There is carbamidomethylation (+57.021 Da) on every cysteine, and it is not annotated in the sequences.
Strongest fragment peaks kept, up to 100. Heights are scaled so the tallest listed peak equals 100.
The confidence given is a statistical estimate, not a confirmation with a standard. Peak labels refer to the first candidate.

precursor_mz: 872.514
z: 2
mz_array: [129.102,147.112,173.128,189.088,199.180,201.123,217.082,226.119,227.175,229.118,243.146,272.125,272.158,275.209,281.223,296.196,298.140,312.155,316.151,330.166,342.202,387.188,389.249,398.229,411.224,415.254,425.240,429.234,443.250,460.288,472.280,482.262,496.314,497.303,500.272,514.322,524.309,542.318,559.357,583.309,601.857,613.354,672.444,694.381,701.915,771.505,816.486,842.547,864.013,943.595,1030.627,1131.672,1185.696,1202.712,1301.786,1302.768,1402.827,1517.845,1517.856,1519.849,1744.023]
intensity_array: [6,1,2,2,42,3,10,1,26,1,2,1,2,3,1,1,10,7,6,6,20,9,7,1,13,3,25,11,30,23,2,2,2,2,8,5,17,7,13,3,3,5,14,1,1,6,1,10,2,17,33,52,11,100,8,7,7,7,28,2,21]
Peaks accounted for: y_1-H2O 129.102; y_1 147.112; internal-TV-CO 173.128; internal-TS 189.088; a_2 199.180; internal-TV 201.123; internal-DT 217.082; b_2 227.175; internal-ID 229.118; internal-NK 243.146; internal-TVA 272.158; y_2 275.209; internal-DTV-H2O 298.140; internal-IDT-H2O 312.155; internal-DTV 316.151; internal-IDT 330.166; b_3 342.202; internal-DTVA 387.188; y_3 389.249; a_4 415.254; b_4-H2O 425.240; internal-IDTV 429.234; b_4 443.250; y_4 460.288; a_5 514.322; b_5-H2O 524.309; b_5 542.318; y_5 559.357; y_12(2+) 601.857; b_6 613.354; y_6 672.444; y_14(2+) 701.915; y_7 771.505; y_8 842.547; y_9 943.595; y_10 1030.627; y_11 1131.672; y_12 1202.712; y_13 1301.786; y_14 1402.827; y_15 1517.856; prec 1744.023
Leading candidate: IIDTVATSTAVLVANKK
Estimated confidence: 99%
Chemical formula: C77H138N20O25 | Calculated mass: 1743.0142 Da | Bonds covered: 15 of 16 | Species: Nitrososphaera viennensis | Residues whose order the peaks leave open: none

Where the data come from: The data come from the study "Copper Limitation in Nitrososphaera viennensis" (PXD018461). The biological source of the sample is Nitrososphaera viennensis EN76. Sample details: strain: EN76; material: cells; treatment: copper limitation (TETA chelator); time: 13 days; extract: TRIzol protein extract. The protein sample was treated with trypsin for digestion. Which instrument? Q Exactive Plus. The software merged each recognised isotope cluster into one peak at charge 1.